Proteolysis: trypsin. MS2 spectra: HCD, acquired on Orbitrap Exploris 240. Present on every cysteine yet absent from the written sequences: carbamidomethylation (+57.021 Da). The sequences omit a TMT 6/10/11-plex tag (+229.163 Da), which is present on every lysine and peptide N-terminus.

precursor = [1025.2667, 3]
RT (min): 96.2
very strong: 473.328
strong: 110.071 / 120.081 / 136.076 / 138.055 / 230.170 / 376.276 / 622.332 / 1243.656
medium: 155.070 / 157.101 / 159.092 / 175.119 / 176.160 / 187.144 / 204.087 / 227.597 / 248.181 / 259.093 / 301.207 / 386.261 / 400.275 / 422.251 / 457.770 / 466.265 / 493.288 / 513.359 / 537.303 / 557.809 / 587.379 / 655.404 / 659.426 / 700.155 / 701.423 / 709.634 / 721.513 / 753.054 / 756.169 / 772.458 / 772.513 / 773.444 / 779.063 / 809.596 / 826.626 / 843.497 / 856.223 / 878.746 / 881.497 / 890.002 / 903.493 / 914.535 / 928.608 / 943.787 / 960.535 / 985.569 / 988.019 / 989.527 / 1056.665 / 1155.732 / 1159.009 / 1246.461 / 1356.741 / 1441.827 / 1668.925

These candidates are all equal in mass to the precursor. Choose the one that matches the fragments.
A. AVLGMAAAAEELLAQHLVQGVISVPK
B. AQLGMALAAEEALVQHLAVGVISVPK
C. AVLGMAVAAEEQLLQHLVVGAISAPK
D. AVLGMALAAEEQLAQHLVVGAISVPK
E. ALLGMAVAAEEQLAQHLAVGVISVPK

Option A.

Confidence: 99%
Fragment matches:
376.276: y_1
473.328: y_2
659.426: y_4
772.513: y_5
928.608: y_7
1056.665: y_8
1155.732: y_9
301.207: b_1
400.275: b_2
513.359: b_3
701.423: b_5
772.458: b_6
843.497: b_7
914.535: b_8
985.569: b_9
1243.656: b_11
1356.741: b_12
1668.925: b_15
903.493: b_16(2+)
259.093: internal EE
110.071: imm(H)
230.170: tag ion